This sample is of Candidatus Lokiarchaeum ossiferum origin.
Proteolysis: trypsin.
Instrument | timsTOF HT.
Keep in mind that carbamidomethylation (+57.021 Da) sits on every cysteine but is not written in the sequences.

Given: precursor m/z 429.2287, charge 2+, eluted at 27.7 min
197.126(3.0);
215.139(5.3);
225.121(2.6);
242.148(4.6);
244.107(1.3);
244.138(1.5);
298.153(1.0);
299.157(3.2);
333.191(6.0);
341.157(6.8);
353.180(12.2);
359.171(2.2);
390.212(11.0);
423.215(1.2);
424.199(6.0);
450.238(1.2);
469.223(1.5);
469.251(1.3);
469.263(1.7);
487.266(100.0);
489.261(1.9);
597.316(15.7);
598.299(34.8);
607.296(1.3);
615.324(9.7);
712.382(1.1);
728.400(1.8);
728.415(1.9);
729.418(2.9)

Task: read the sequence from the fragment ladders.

The precursor, m/z 429.2287 with charge state 2+, has neutral mass 856.443 Da.

y series, read from the C-terminus, starting from water plus a proton (19.018):
y2 333.191: +314.173 = tentatively K + W, order unknown
y3 390.212: +57.021 = G
y4 487.266: +97.054 = P
y5 615.324: +128.058 = Q
y6 728.415: +113.091 = L/I
Gap from the last y ion to MH+: 129.04 = E

Sequence with mass gaps: ELQPG(314.173 Da). Any L could be I.

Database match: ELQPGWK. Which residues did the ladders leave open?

- WK: calculated 314.174, observed 314.173
The whole peptide comes to 856.444 Da, against 856.443 measured.

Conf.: 99%
Explained peaks:
a2 215.139
b2-H2O 225.121
LQ internal 242.148
GW internal 244.107
y4^2 244.138
y2 333.191
b3-H2O 353.180
y3 390.212
b4-H2O 450.238
QPGW internal 469.223
y4 487.266
y5-NH3 598.299
y5 615.324
y6 728.415